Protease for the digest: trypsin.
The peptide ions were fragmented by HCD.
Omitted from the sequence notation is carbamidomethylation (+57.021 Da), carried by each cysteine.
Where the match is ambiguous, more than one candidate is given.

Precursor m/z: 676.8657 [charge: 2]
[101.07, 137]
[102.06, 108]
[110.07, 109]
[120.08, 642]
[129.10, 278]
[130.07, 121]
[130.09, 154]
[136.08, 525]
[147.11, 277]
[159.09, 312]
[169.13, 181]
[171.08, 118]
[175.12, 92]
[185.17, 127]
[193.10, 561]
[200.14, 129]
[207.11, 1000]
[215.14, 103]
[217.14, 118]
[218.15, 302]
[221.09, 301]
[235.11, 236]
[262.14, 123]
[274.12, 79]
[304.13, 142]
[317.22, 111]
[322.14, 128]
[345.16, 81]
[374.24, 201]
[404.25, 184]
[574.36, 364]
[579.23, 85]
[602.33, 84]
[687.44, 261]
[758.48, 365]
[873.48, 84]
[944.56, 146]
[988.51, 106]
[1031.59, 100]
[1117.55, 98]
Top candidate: GYTSWAIGLSVAK [99%]
Modified residues: none | Formula: C63H97N15O18 | Theoretical neutral mass: 1351.7136 Da | Residues whose order the peaks leave open: G1-Y2, G8-L9
Assigned peaks:
y1-H2O: 129.10
y1-NH3: 130.09
Imm-Y: 136.08
y1: 147.11
Imm-W: 159.09
a2: 193.10
y2-H2O: 200.14
y2: 218.15
b2: 221.09
internal SW: 274.12
b3-H2O: 304.13
y3: 317.22
b3: 322.14
internal SWA: 345.16
y4: 404.25
y6: 574.36
y7: 687.44
y8: 758.48
y9: 944.56
y10: 1031.59
Another precursor seems to contribute: SFEDWDVVGVAK, 2+, precursor 676.33. Ions: b2 235.11, y4 374.24, y8 873.48, y9 988.51, y10 1117.55